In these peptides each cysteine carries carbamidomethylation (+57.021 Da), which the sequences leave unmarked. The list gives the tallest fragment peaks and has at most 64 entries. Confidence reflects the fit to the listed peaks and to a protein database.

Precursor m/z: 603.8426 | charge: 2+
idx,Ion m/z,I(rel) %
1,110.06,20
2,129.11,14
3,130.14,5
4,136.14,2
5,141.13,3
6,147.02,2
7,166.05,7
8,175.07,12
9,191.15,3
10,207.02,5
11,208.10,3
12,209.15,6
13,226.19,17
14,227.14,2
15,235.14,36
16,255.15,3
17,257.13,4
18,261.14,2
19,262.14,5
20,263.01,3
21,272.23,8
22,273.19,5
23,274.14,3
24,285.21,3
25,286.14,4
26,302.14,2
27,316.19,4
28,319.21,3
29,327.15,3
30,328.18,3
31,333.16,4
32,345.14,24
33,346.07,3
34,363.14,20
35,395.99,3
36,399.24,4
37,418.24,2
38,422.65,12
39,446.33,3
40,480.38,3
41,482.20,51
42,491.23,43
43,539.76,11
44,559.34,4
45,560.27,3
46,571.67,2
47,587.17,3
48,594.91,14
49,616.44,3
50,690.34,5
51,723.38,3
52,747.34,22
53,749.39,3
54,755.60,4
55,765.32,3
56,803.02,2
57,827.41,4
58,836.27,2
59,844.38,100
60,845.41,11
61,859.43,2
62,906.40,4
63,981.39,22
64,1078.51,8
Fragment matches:
110.06 imm(H)
175.07 y1
209.15 b2-NH3
226.19 b2
333.16 y3
345.14 b3-H2O
363.14 b3
422.65 y8++
446.33 y4
482.20 y9-H2O++
491.23 y9++
539.76 y10++
559.34 y5
594.91 prec-H2O++
690.34 y6
747.34 y7
827.41 y8-NH3
844.38 y8
845.41 y8 iso1
981.39 y9
1078.51 y10
Peptide call: KPHPGMLISAR
Posterior probability: 99%
Mods: none | Formula: C53H91N17O13S | Monoisotopic mass: 1205.6703 Da | Precursor mass error: +0.3 ppm | Share of listed intensity explained: 69% | Cleavages seen: 9 of 10 | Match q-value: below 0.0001

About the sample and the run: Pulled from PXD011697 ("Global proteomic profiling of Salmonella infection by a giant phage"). The sample was obtained from Salmonella phage SPN3US. Conditions of this sample: material: cells; medium: M9CA medium with glucose. Proteins were subjected to digestion with trypsin. The mass spectrometer was Orbitrap Fusion Lumos. Fragment tolerance: 0.5 m/z.